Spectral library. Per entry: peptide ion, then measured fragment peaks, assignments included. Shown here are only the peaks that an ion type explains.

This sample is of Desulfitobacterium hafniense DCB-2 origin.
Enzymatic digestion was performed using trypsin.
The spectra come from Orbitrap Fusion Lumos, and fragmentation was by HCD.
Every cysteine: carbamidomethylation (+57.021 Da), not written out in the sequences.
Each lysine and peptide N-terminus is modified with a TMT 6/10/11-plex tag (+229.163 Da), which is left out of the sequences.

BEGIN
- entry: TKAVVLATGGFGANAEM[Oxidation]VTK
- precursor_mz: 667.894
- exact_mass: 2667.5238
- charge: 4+
Peak, M/Z, Relative, assignment
1, 120.08, 0.413, imm(F)
2, 158.09, 0.046, int. AN-CO
3, 186.09, 0.119, int. AN
4, 230.17, 0.382, tag ion
5, 259.08, 0.060, int. EM[Oxidation]-H2O
6, 277.09, 0.046, int. EM[Oxidation]
7, 314.15, 0.045, int. GANA
8, 376.28, 0.439, y(1)
9, 380.26, 0.062, b(3)²⁺
10, 390.18, 0.049, int. FGAN
11, 429.80, 0.265, b(4)²⁺
12, 459.32, 0.046, y(2)-H2O
13, 477.33, 1.000, y(2)
14, 479.33, 0.393, b(5)²⁺
15, 535.87, 0.372, b(6)²⁺
16, 571.39, 0.512, b(7)²⁺
17, 576.40, 0.455, y(3)
18, 583.31, 0.085, y(9)²⁺
19, 621.92, 0.180, b(8)²⁺
20, 622.42, 0.251, b(8)²⁺ 13C
21, 641.42, 0.135, b(9)-H2O²⁺
22, 650.43, 0.139, b(9)²⁺
23, 650.93, 0.185, b(9)²⁺ 13C
24, 659.43, 0.286, y(4)-CH4SO
25, 678.94, 0.750, b(10)²⁺
26, 723.43, 0.145, y(4)
27, 752.47, 0.117, b(11)²⁺
28, 752.97, 0.161, b(11)²⁺ 13C
29, 771.98, 0.050, b(12)-H2O²⁺
30, 780.98, 0.211, b(12)²⁺
31, 788.47, 0.156, y(5)-CH4SO
32, 816.50, 0.051, b(13)²⁺
33, 852.47, 0.074, y(5)
34, 858.59, 0.094, b(4)
35, 859.51, 0.047, y(6)-CH4SO
36, 957.65, 0.148, b(5)
37, 1070.74, 0.133, b(6)
38, 1141.78, 0.089, b(7)
END
P(correct): 99%

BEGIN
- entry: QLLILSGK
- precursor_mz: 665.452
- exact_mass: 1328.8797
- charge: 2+
Peak, M/Z, Relative, assignment
1, 199.18, 0.051, int. LL-CO
2, 227.18, 0.085, int. LL
3, 230.17, 0.824, tag ion
4, 330.24, 0.348, a(1)
5, 340.26, 0.038, int. LLI
6, 358.23, 0.962, b(1)
7, 376.28, 0.149, y(1)
8, 433.30, 0.288, y(2)
9, 443.32, 0.182, a(2)
10, 454.29, 0.016, b(2)-NH3
11, 471.32, 0.819, b(2)
12, 502.32, 0.023, y(3)-H2O
13, 520.33, 0.608, y(3)
14, 556.41, 0.126, a(3)
15, 567.38, 0.028, b(3)-NH3
16, 584.40, 1.000, b(3)
17, 615.41, 0.025, y(4)-H2O
18, 633.42, 0.695, y(4)
19, 656.45, 0.028, precursor-H2O²⁺
20, 656.94, 0.087, precursor-NH3²⁺
21, 669.49, 0.068, a(4)
22, 680.46, 0.020, b(4)-NH3
23, 697.49, 0.609, b(4)
24, 746.50, 0.529, y(5)
25, 782.58, 0.030, a(5)
26, 810.57, 0.302, b(5)
27, 859.59, 0.381, y(6)
28, 869.61, 0.016, a(6)
29, 879.59, 0.021, b(6)-H2O
30, 897.60, 0.117, b(6)
31, 936.62, 0.021, b(7)-H2O
32, 954.63, 0.024, b(7)
33, 972.67, 0.327, y(7)
END
P(correct): 99%

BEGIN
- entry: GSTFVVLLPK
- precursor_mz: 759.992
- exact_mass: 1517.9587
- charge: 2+
Peak, M/Z, Relative, assignment
1, 230.17, 0.489, tag ion
2, 374.23, 0.071, b(2)
3, 376.28, 0.273, y(1)
4, 447.28, 0.083, a(3)
5, 473.33, 1.000, y(2)
6, 475.27, 0.152, b(3)
7, 586.42, 0.118, y(3)
8, 594.35, 0.155, a(4)
9, 622.34, 0.397, b(4)
10, 693.42, 0.106, a(5)
11, 699.51, 0.073, y(4)
12, 721.41, 0.577, b(5)
13, 820.48, 0.715, b(6)
14, 933.57, 0.475, b(7)
15, 1046.65, 0.189, b(8)
END
P(correct): 99%

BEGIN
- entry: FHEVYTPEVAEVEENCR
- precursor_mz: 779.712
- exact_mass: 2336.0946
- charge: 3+
Peak, M/Z, Relative, assignment
1, 102.06, 0.182, imm(E)
2, 110.07, 0.150, imm(H)
3, 136.08, 0.339, imm(Y)
4, 158.09, 0.073, y(1)-NH3
5, 171.11, 0.061, int. VA
6, 173.09, 0.054, int. AE-CO
7, 175.12, 0.167, y(1)
8, 199.11, 0.350, int. TP
9, 201.09, 0.097, int. AE
10, 201.12, 0.107, int. EV-CO
11, 227.10, 0.675, int. PE
12, 229.12, 0.088, int. EV
13, 230.17, 0.551, tag ion
14, 257.65, 0.194, b(2)²⁺
15, 267.11, 0.063, int. HE
16, 300.16, 0.102, int. EVA
17, 318.13, 0.118, y(2)-NH3
18, 322.18, 0.701, b(3)²⁺
19, 326.17, 0.183, int. PEV
20, 328.15, 0.073, int. TPE
21, 335.15, 0.086, y(2)
22, 349.25, 0.131, a(1)
23, 371.71, 0.323, b(4)²⁺
24, 377.24, 0.383, b(1)
25, 397.21, 0.055, int. PEVA
26, 432.17, 0.125, y(3)-NH3
27, 449.20, 0.213, y(3)
28, 453.24, 0.085, b(5)²⁺
29, 486.31, 0.177, a(2)
30, 494.76, 0.112, b(6)-H2O²⁺
31, 514.30, 0.686, b(2)
32, 578.24, 0.216, y(4)
33, 615.35, 0.202, a(3)
34, 643.35, 1.000, b(3)
35, 707.28, 0.242, y(5)
36, 714.42, 0.133, a(4)
37, 742.41, 0.561, b(4)
38, 806.35, 0.330, y(6)
39, 877.48, 0.106, a(5)
40, 905.48, 0.261, b(5)
41, 917.38, 0.062, y(7)-H2O
42, 935.39, 0.281, y(7)
43, 988.51, 0.165, b(6)-H2O
44, 1006.43, 0.461, y(8)
45, 1006.52, 0.081, b(6)
46, 1105.50, 0.254, y(9)
47, 1216.53, 0.063, y(10)-H2O
48, 1234.54, 0.091, y(10)
49, 1331.59, 0.229, y(11)
END
P(correct): 99%

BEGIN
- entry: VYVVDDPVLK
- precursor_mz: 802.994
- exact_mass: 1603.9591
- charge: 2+
Peak, M/Z, Relative, assignment
1, 136.08, 0.034, imm(Y)
2, 169.14, 0.041, int. PV-CO
3, 197.13, 0.037, int. PV
4, 230.17, 1.000, tag ion
5, 235.15, 0.077, int. YV-CO
6, 263.14, 0.043, int. YV
7, 301.25, 0.345, a(1)
8, 310.22, 0.015, int. PVL
9, 312.16, 0.016, int. DPV
10, 328.12, 0.019, int. DDP
11, 329.24, 0.544, b(1)
12, 330.13, 0.029, int. VDD
13, 362.21, 0.010, int. YVV
14, 376.28, 0.385, y(1)
15, 427.19, 0.026, int. VDDP
16, 429.20, 0.011, int. VVDD
17, 464.31, 0.078, a(2)
18, 489.37, 0.266, y(2)
19, 492.31, 0.467, b(2)
20, 563.38, 0.087, a(3)
21, 588.44, 0.037, y(3)
22, 591.38, 0.274, b(3)
23, 662.45, 0.016, a(4)
24, 667.48, 0.013, y(4)-H2O
25, 685.49, 0.646, y(4)
26, 690.45, 0.086, b(4)
27, 800.52, 0.073, y(5)
28, 805.48, 0.143, b(5)
29, 902.49, 0.011, b(6)-H2O
30, 915.55, 0.046, y(6)
31, 920.50, 0.313, b(6)
32, 1014.62, 0.052, y(7)
33, 1017.56, 0.027, b(7)
34, 1088.63, 0.012, a(8)
35, 1113.69, 0.027, y(8)
36, 1116.63, 0.035, b(8)
37, 1229.71, 0.015, b(9)
38, 1276.75, 0.037, y(9)
END
P(correct): 99%